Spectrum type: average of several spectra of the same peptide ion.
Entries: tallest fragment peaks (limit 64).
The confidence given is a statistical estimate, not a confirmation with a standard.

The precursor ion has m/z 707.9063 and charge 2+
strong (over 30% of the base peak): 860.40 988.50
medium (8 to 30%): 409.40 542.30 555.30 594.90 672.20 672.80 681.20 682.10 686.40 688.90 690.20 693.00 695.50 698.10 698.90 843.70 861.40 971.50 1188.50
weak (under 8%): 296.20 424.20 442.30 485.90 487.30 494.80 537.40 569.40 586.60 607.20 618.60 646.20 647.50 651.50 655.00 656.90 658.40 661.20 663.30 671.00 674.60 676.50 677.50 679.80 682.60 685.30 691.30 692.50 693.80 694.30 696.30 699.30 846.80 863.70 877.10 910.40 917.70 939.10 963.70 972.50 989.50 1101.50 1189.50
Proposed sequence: LISIQPFENVVR (99%)
Molecular formula: C65H107N17O18; Calculated monoisotopic mass: 1413.7980 Da; Share of listed intensity explained: 48%; Bonds covered: 6 of 11
Interpreted peaks:
mz,ion
487.30,y4+
860.40,y7+ +PFE
988.50,y8+ +Q
494.80,y8++
1101.50,y9+ +I
1188.50,y10+ +S
594.90,y10++
651.50,y11++ +I
555.30,b5+
971.50,y8-NH3+
542.30,y9-H2O++
296.20,b3-H2O+
409.40,b4-H2O+
537.40,b5-H2O+
910.40,b8-H2O+
698.90,p-H2O++
861.40,y7+ isotope
972.50,y8-NH3+ isotope
989.50,y8+ isotope
1189.50,y10+ isotope

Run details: The sample was prepared from Schizosaccharomyces pombe. How were the ions fragmented? By CID. Fragment tolerance: 0.5 m/z.